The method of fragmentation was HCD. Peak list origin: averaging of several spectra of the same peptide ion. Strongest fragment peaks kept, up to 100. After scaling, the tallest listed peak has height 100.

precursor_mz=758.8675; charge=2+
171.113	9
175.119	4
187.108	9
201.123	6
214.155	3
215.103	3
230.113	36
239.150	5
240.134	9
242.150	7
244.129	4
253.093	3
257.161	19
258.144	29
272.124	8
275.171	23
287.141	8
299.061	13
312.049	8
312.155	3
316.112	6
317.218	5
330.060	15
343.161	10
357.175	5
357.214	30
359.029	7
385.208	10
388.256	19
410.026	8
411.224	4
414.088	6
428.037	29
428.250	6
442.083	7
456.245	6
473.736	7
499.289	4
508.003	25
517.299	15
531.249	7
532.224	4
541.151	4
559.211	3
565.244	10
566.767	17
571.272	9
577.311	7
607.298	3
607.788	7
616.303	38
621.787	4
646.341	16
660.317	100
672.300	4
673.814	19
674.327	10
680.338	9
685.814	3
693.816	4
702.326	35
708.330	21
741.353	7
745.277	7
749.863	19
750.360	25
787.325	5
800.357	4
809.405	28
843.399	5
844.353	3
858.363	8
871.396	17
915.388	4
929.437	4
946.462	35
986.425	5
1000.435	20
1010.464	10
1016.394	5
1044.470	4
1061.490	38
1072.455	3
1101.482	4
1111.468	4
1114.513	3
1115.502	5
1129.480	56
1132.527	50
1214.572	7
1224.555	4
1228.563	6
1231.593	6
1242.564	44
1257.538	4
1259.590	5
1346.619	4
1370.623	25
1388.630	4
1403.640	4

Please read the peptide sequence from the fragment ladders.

Neutral precursor mass: 1515.720 Da, from m/z 758.8675 at charge 2+.

Reading from the C-terminal end, the y series starts at water plus a proton (19.018):
y2 275.171: +256.153 = possibly K + Q
y3 388.256: +113.085 = L/I
y4 517.299: +129.043 = E
y5 646.341: +129.042 = E
y6 809.405: +163.064 = Y
y7 946.462: +137.057 = H
y8 1061.490: +115.028 = D
y9 1132.527: +71.037 = A
y10 1231.593: +99.066 = V
y11 1346.619: +115.026 = D
y12 1403.640: +57.021 = G
From the final y ion to the full peptide (MH+): 113.09 = L/I

b ions in order from the N-terminus, measured from a proton (1.007):
b2 171.113: +170.106 = possibly A + V, or G + L/I
b4 385.208: +214.095 = possibly D + V
b5 456.245: +71.037 = A
b6 571.272: +115.027 = D
b7 708.330: +137.058 = H
b8 871.396: +163.066 = Y
b9 1000.435: +129.039 = E
b10 1129.480: +129.045 = E
b11 1242.564: +113.084 = L/I
b12 1370.623: +128.059 = Q
Step from the final b ion to the whole peptide (MH+ - H2O): 128.09 = K

LGDVADHYEELQK matches; calculated mass 1515.721 Da. The mass differences alone cannot distinguish L from I.

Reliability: 99%
Fragment annotation: b2 = 171.11, internal DV-28 = 187.11, internal LQ-28 = 214.16, internal DV = 215.10, internal LQ = 242.15, internal DH = 253.09, y2-18 = 257.16, a3 = 258.14, internal GDV = 272.12, y2 = 275.17, internal GDVA = 343.16, a4 = 357.21, b4 = 385.21, y3 = 388.26, a5 = 428.25, b5 = 456.25, y7^2 = 473.74, y4-18 = 499.29, y4 = 517.30, y8^2 = 531.25, internal HYEE = 559.21, b10^2 = 565.24, y9^2 = 566.77, b6 = 571.27, y10-18^2 = 607.30, y10-17^2 = 607.79, y10^2 = 616.30, b11^2 = 621.79, y5 = 646.34, y11^2 = 673.81, y11^2 iso1 = 674.33, a7 = 680.34, b12^2 = 685.81, y12-17^2 = 693.82, y12^2 = 702.33, b7 = 708.33, prec-18^2 = 749.86, prec-17^2 = 750.36, y6 = 809.41, a8 = 843.40, b8 = 871.40, y7-17 = 929.44, y7 = 946.46, b9 = 1000.44, y8-17 = 1044.47, y8 = 1061.49, a10 = 1101.48, b10-18 = 1111.47, y9-18 = 1114.51, y9-17 = 1115.50, b10 = 1129.48, y9 = 1132.53, y10-17 = 1214.57, b11-18 = 1224.56, y10 = 1231.59, b11 = 1242.56, y11 = 1346.62, b12 = 1370.62, y12 = 1403.64